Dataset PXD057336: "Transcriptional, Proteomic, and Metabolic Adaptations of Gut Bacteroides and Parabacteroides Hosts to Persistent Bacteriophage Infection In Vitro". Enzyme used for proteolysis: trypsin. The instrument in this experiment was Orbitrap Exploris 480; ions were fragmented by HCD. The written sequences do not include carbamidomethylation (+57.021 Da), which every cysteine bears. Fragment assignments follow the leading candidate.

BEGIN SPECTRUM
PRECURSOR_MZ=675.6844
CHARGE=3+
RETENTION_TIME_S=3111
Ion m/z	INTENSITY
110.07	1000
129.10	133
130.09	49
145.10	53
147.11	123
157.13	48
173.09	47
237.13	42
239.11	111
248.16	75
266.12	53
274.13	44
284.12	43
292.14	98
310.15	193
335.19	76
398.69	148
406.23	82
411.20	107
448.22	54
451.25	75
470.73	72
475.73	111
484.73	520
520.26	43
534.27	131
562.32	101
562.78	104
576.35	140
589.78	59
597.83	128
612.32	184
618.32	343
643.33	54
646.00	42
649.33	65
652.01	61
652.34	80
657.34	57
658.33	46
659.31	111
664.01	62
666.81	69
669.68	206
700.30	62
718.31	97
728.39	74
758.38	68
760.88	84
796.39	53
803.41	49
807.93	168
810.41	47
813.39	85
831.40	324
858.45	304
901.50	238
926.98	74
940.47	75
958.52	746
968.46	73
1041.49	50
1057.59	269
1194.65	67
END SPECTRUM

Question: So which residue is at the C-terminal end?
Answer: Lysine [K].

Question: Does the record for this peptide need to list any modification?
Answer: None.

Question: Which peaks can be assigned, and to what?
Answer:
147.11,y1 +K
248.16,y2 +T
335.19,y3 +S
406.23,y4 +A
562.32,y6 +GV
901.50,y9 +PEI
451.25,y9(2+)
958.52,y10 +G
1057.59,y11 +V
1194.65,y12 +H
597.83,y12(2+)
807.93,y16(2+)
858.45,y17(2+) +T
926.98,y18(2+) +H
618.32,y18(3+)
652.01,y19(3+) +T
173.09,b2 +AT
310.15,b3 +H
411.20,b4 +T
718.31,b7 +GSY
831.40,b8 +I
968.46,b9 +H
484.73,b9(2+)
534.27,b10(2+) +V
562.78,b11(2+) +G
760.88,b15(2+)
810.41,b16(2+) +V
129.10,y1-H2O
130.09,y1-NH3
292.14,b3-H2O
700.30,b7-H2O
813.39,b8-H2O
475.73,b9-H2O(2+)
145.10,a2
803.41,a8
669.68,p-H2O(3+)
237.13,HV internal
239.11,TH internal
284.12,GPE internal
110.07,immonium H
652.34,y19(3+)+i

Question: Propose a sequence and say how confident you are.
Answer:
1. ATHTGSYIHVGPEIGVASTK, secure